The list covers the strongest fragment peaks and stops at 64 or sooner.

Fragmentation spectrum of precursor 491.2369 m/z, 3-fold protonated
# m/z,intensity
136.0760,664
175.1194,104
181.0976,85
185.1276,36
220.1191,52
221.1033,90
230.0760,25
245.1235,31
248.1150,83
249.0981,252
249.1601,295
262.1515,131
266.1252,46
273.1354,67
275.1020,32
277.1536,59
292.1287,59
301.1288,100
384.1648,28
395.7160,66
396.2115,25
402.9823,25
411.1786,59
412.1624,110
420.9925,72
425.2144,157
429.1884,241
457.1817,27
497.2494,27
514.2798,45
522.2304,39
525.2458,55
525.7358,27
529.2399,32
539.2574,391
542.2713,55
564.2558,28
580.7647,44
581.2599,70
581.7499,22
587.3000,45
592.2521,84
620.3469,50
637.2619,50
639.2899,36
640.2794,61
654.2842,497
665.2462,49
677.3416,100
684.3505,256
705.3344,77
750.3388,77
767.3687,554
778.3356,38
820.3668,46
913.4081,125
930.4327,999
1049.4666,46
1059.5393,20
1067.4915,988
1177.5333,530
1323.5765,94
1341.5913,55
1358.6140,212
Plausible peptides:
* LYQHYLDNYSR (99%)
Modified residues: none | Calculated monoisotopic mass: 1470.6892 Da | Intensity explained: 78% | Protein: Transcriptional regulator ATRX homolog isoform X1 (LOC113495805, A0A7E5VQI4) | Order taken from the database: none
Matched peaks: 175.1194 [y1], 262.1515 [y2], 425.2144 [y3], 539.2574 [y4], 654.2842 [y5], 767.3687 [y6], 930.4327 [y7], 1067.4915 [y8], 1358.6140 [y10], 277.1536 [b2], 542.2713 [b4], 705.3344 [b5], 245.1235 [y2-NH3], 522.2304 [y4-NH3], 637.2619 [y5-NH3], 750.3388 [y6-NH3], 913.4081 [y7-NH3], 525.7358 [y8-NH3^2+], 1177.5333 [y9-H2O], 1341.5913 [y10-NH3], 525.2458 [b4-NH3], 249.1601 [a2], 514.2798 [a4], 677.3416 [a5], 230.0760 [internal-DN], 266.1252 [internal-QH], 273.1354 [internal-HY-CO], 292.1287 [internal-YQ], 301.1288 [internal-HY], 429.1884 [internal-YQH], 529.2399 [internal-HYLD], 592.2521 [internal-YQHY], 136.0760 [immonium Y]

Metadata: Species in the dataset: Spodoptera frugiperda and Trichoplusia ni. Sample conditions: strain: High Five; material: cells; extract: tryptic peptides, high pH reversed-phase prefractionated; method: MaxQuant Andromeda peak list, HCD FTMS. Digestion: trypsin. Note that fragments of known charge are reported as if singly charged.